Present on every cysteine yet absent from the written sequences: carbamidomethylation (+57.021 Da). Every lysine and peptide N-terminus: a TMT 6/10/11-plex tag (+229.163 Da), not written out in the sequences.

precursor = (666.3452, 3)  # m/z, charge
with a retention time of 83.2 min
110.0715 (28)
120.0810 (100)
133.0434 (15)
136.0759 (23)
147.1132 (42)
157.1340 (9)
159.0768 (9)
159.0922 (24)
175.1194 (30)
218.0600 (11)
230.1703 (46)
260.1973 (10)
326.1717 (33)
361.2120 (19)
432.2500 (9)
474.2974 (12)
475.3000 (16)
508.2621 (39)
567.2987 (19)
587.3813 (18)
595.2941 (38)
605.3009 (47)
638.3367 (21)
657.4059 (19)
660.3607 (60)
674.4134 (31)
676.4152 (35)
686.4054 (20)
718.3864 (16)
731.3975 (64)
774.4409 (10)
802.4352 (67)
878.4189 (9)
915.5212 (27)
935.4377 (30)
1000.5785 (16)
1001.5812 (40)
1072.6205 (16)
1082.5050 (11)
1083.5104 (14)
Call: MALDAALFGCIGTSGQR (near certain)
Chemical formula: C82[13C]4H142N23[15N]O26S2 | Monoisotopic mass: 1996.0073 Da | Explained intensity: 54% | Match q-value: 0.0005 | Species: Drosophila melanogaster | Order not fixed by the main ion series: L3-D4, G12-Q16
Ions assigned: 175.1194: y1, 605.3009: y6, 718.3864: y7, 878.4189: y8, 935.4377: y9, 1082.5050: y10, 361.2120: b1, 432.2500: b2, 660.3607: b4, 731.3975: b5, 802.4352: b6, 915.5212: b7, 774.4409: a6, 159.0768: int(GT), 218.0600: int(GC), 120.0810: immonium F, 133.0434: immonium C(cam), 230.1703: tag ion, 1083.5104: y10 isotope

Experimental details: The sample is from Drosophila melanogaster. Sample conditions: extract: iPOND streptavidin pull-down of EdU-labelled nascent chromatin; multiplexed conditions: EdU pulse and thymidine chase replicates. Peptides were produced with trypsin as the protease. For these spectra the fragmentation method was HCD.